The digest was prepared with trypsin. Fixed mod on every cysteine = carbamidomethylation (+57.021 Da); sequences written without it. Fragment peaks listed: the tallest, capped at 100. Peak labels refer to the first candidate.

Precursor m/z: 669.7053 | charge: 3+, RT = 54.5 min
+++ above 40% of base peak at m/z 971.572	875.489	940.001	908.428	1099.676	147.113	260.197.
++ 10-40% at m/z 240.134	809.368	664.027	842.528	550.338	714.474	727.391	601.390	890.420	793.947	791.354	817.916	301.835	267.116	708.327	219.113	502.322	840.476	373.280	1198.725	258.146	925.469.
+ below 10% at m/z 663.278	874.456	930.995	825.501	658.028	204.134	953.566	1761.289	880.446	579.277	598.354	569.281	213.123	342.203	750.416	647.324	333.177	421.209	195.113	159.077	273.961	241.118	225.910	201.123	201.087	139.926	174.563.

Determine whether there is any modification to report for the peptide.
None.

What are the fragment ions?
147.113 y1; 260.197 y2; 373.280 y3; 502.322 y4; 601.390 y5; 714.474 y6; 842.528 y7; 971.572 y8; 1099.676 y9; 550.338 y9(2+); 1198.725 y10; 793.947 y14(2+); 875.489 y15(2+); 940.001 y16(2+); 258.146 b2; 421.209 b3; 579.277 b5; 708.327 b6; 809.368 b7; 908.428 b8; 647.324 b11(2+); 817.916 b14(2+); 874.456 b15(2+); 930.995 b16(2+); 825.501 y7-NH3; 953.566 y8-H2O; 240.134 b2-H2O; 241.118 b2-NH3; 791.354 b7-H2O; 890.420 b8-H2O; 664.027 precursor-NH3(3+); 159.077 internal SA; 201.087 internal AE; 201.123 internal TV; 342.203 internal LVE

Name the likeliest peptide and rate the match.
KEYSAETVKEQLVEIIK
Confidence in the match: very high
Not ruled out: none

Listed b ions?
b2, b3, b5, b6, b7, b8, b11, b14, b15 and b16.

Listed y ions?
y1, y2, y3, y4, y5, y6, y7, y8, y9, y10, y14, y15 and y16.